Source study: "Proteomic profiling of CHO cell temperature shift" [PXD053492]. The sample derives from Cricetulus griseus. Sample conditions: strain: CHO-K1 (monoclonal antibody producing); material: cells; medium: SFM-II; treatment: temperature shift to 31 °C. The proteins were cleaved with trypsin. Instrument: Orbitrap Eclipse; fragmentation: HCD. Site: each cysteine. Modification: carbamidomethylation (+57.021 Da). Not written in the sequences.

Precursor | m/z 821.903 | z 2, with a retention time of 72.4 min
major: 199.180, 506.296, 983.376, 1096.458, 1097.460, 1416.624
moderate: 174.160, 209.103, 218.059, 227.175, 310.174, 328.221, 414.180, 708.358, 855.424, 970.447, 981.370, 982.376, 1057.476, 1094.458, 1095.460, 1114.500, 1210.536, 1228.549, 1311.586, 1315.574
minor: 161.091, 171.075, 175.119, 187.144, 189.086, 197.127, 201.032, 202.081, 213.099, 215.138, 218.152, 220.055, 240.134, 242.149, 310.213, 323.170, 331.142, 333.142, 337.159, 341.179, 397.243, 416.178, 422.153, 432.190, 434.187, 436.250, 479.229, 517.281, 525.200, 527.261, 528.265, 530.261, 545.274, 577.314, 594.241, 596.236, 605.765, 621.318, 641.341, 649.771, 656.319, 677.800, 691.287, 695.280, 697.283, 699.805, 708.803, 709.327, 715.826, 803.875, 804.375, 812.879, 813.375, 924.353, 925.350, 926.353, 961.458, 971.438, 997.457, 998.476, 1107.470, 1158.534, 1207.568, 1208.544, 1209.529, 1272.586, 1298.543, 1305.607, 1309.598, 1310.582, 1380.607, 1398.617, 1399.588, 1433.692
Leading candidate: LITSNGSDFSDPVYK
Assignment confidence: 99%
Theoretical neutral mass: 1641.7886 Da
Bonds covered: 11 of 14
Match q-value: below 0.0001
Residues the ladder does not order: P12-V13, Y14-K15
What each peak is: 310.17 -> y2 | 506.30 -> y4 | 621.32 -> y5 | 708.36 -> y6 | 855.42 -> y7 | 970.45 -> y8 | 1057.48 -> y9 | 1114.50 -> y10 | 1228.55 -> y11 | 1315.57 -> y12 | 1416.62 -> y13 | 227.18 -> b2 | 328.22 -> b3 | 1097.46 -> y10-NH3 | 1210.54 -> y11-H2O | 605.77 -> y11-H2O++ | 1298.54 -> y12-NH3 | 649.77 -> y12-NH3++ | 1398.62 -> y13-H2O | 1399.59 -> y13-NH3 | 699.81 -> y13-H2O++ | 310.21 -> b3-H2O | 397.24 -> b4-H2O | 656.32 -> b7-NH3 | 199.18 -> a2 | 813.38 -> prec-NH3++ | 161.09 -> internal-TS-CO | 171.08 -> internal-TS-H2O | 187.14 -> internal-IT-CO | 189.09 -> internal-TS | 197.13 -> internal-PV | 202.08 -> internal-SN | 215.14 -> internal-IT